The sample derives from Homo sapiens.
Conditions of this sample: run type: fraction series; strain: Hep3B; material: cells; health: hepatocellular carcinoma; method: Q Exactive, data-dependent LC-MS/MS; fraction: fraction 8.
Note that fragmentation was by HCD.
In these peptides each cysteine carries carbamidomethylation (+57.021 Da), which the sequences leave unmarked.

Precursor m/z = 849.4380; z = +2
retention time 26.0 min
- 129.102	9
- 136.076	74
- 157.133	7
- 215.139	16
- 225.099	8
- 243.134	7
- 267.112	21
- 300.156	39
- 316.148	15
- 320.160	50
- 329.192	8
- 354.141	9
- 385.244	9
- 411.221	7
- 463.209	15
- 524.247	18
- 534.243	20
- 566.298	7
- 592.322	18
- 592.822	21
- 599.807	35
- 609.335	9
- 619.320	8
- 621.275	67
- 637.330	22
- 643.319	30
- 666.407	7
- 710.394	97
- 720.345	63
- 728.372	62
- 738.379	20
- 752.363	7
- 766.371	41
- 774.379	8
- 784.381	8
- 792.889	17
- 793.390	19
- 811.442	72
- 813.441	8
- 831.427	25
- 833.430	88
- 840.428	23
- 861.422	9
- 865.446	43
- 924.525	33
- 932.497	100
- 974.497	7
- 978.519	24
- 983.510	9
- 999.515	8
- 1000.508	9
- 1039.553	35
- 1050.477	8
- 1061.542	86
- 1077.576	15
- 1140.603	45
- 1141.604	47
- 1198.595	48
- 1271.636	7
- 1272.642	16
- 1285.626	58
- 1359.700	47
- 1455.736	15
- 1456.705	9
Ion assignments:
mz,ion
463.209,y4
534.243,y5 +A
621.275,y6 +S
720.345,y7 +V
833.430,y8 +I
932.497,y9 +V
1061.542,y10 +E
1198.595,y11 +H
599.807,y11 2+
1285.626,y12 +S
643.319,y12 2+
1455.736,y14 +GL
728.372,y14 2+
792.889,y15 2+ +E
243.134,b2 +IE
300.156,b3 +G
637.330,b6 +LSH
766.371,b7 +E
865.446,b8 +V
978.519,b9 +I
784.381,y15-NH3 2+
619.320,b6-H2O
609.335,b12-H2O 2+
215.139,a2
738.379,a7
840.428,parent-H2O 2+
225.099,int(SH)
354.141,int(SHE)
793.390,y15 2+ isotope
Putative peptide: IEGLSHEVIVSAACGR
Match probability: 99%
Modifications: only the fixed ones | Chemical formula: C71H120N22O24S | Observed mass: 1696.861 Da | Stretches of unproven order: A13-R16